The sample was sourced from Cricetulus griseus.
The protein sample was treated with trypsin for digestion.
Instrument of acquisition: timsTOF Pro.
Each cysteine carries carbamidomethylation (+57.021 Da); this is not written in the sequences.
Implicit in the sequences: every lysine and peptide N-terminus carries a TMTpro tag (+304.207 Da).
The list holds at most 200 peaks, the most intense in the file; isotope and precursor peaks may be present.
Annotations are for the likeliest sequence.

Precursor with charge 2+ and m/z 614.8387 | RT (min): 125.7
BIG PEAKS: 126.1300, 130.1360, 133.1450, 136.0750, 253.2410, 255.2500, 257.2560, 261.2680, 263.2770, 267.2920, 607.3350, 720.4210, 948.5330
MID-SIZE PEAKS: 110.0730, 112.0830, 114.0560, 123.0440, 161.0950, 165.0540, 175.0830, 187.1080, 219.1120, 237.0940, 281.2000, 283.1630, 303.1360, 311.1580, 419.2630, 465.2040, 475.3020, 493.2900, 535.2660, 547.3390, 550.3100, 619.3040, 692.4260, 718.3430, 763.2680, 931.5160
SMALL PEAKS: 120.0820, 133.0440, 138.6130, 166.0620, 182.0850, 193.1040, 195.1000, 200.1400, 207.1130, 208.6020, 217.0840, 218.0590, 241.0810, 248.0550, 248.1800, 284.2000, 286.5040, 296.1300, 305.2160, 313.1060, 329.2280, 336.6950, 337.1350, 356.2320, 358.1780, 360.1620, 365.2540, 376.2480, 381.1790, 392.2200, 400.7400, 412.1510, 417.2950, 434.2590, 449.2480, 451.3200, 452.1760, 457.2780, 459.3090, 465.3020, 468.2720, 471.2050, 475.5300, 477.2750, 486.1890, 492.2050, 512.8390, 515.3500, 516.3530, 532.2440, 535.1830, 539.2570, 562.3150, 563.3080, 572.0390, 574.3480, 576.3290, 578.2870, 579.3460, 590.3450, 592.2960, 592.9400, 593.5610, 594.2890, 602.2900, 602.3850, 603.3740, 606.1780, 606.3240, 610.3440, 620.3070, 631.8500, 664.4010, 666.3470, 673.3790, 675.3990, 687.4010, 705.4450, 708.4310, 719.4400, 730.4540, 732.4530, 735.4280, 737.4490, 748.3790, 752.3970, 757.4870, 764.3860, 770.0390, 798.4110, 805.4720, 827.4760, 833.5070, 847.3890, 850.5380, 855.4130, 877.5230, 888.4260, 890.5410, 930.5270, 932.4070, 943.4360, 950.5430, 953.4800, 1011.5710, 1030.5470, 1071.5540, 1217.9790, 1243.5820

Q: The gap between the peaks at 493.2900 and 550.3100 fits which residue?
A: The difference is 57.0200, which corresponds to glycine (G), residue mass 57.0215.

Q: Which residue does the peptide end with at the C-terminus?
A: That is tyrosine (Y).

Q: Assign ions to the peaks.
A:
ion	m/z
b2	493.2900
b3	550.3100
b4	607.3350
b5	720.4210
b6	833.5070
b7	948.5330
b7-18	930.5270
a2	465.3020
a5	692.4260
parent-17^2	606.3240
Y immonium	136.0750
cleaved tag	305.2160
reporter	126.1300
reporter	130.1360
reporter	133.1450

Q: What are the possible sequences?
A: STGGILDVY [0.95]

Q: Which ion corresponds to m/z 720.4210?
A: Peak at m/z 720.4210, assigned b5: the first 5 residues (STGGI), charge 1+.

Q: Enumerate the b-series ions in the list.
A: b2, b3, b4, b5, b6 and b7.

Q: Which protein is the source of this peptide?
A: Lysosomal alpha-glucosidase (A0A8C2QK49), residues 328 to 336; number of other genes with the same peptide: 1.

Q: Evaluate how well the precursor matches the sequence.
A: Error -3.5 ppm vs. calculated m/z 614.8409.